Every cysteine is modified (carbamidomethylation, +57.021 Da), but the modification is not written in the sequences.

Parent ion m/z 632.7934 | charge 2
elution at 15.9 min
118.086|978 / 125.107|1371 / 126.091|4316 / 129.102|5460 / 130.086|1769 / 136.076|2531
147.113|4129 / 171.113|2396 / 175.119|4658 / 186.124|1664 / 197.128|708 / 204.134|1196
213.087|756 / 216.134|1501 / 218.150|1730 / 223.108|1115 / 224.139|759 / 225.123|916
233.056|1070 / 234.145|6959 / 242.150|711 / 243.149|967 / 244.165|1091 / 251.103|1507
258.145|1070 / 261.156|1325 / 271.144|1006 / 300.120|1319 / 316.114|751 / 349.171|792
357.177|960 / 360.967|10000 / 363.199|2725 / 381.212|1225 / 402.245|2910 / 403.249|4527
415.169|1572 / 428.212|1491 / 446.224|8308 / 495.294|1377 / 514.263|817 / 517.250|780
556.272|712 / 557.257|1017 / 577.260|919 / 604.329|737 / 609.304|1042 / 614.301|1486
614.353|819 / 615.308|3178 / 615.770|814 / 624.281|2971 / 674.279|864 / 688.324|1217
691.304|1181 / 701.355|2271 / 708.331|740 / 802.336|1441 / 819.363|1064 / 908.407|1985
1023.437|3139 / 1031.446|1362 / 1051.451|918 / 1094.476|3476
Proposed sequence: (+42.01)-KADGYNQPDSK [99%]
Modifications: acetylation on the N-terminus; Elemental formula: C53H81N15O21; Bond coverage: 9 of 10; Observed mass: 1263.572 Da; Order taken from the database: G4-Y5
Peak assignments:
129.102	y1-H2O
130.086	y1-NH3
136.076	Y immonium
147.113	y1
171.113	b1
213.087	int(PD)
216.134	y2-H2O
224.139	b2-H2O
225.123	b2-NH3
234.145	y2
242.150	b2
300.120	int(PDS)
349.171	y3
357.177	b3
428.212	y4-H2O
446.224	y4
556.272	y5-H2O
557.257	y5-NH3
577.260	b5
624.281	p-NH3++
674.279	b6-NH3
688.324	y6
691.304	b6
802.336	b7-NH3
819.363	b7
908.407	y8
1023.437	y9
1031.446	b9
1094.476	y10

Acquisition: The sample is from Homo sapiens. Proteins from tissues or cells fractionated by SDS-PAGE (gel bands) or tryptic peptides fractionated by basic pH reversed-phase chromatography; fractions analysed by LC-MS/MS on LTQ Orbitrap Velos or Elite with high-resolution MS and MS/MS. Sample conditions: clinical group: histologically normal; time: adult; material: testis; extract: SDS-PAGE gel protein fractionation; method: gel fractionation, LTQ Orbitrap Elite; fraction: 10. Digestion was done with trypsin. The fragmentation method was HCD.